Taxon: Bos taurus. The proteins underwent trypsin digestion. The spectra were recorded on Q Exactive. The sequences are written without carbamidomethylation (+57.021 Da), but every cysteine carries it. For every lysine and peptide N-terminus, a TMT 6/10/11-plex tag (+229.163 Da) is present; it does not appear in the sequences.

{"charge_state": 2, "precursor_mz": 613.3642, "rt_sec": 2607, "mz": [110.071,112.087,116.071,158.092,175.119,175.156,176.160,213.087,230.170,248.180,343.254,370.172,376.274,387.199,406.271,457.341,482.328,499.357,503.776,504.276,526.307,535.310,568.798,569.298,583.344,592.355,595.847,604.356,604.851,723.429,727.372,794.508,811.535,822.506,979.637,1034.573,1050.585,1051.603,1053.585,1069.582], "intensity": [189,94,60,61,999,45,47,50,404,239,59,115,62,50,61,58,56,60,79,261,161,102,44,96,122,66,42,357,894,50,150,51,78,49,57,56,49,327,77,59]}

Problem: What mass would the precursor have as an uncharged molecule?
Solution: Evaluating 2 × (m/z − 1.00728) gives 1224.714 Da.

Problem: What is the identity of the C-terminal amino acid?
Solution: The residue is arginine (R).

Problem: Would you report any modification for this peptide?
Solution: Negative.

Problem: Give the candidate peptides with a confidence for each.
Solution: IRPSGVPDR
How sure: strong, 95%

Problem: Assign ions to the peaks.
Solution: 175.119 y1+ | 604.851 precursor-NH3++ | 230.170 cleaved tag | 604.356 precursor-H2O++ | 1051.603 b8+ | 526.307 b8++ | 727.372 y7+ | 370.172 y3-NH3+ | 112.087 R-NH3 immonium | 158.092 y1-NH3+ | 499.357 b2+ | 343.254 b1+ | 1034.573 b8-NH3+ | 482.328 b2-NH3+ | 387.199 y3+ | 213.087 int. PD | 723.429 b5-NH3+ | 822.506 b6-NH3+

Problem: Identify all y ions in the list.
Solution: y1, y3 and y7.

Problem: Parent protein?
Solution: Ig lamda chain variable region (A0A6B9SBP8), residues 56 to 64.

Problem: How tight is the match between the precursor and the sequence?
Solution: Against the calculated m/z of 613.3644, the error is -0.3 ppm.

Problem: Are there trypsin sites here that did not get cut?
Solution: There are none.